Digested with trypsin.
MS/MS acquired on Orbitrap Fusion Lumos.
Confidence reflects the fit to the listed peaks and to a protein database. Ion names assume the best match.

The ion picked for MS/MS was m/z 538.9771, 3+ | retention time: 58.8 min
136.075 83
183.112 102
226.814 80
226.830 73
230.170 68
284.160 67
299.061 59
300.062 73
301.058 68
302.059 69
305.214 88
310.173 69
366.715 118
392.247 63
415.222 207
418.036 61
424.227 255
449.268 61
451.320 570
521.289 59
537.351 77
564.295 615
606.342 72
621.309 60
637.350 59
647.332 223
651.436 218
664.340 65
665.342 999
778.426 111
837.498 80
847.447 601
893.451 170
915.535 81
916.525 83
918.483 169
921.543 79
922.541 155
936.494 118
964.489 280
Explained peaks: 305.214 intact tag, 392.247 b1, 449.268 b2, 451.320 y1, 564.295 b3, 637.350 a4, 647.332 b4-H2O, 651.436 y3, 665.342 b4, 778.426 b5, 837.498 y5, 893.451 b6, 936.494 a7, 964.489 b7
Peptide: [TMTpro]-SGDTLS[Formyl]AISK[TMTpro] (confidence 85%)
Modifications: a TMTpro tag on the N-terminus, formylation on S6 and a TMTpro tag on K10
Chemical formula: C57[13C]14H121N13[15N]4O24
Precursor mass error: -1.7 ppm
Share of listed intensity explained: 55%
Backbone bonds with an ion: 8 of 9
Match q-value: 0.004
Order not shown by the fragments: I8-S9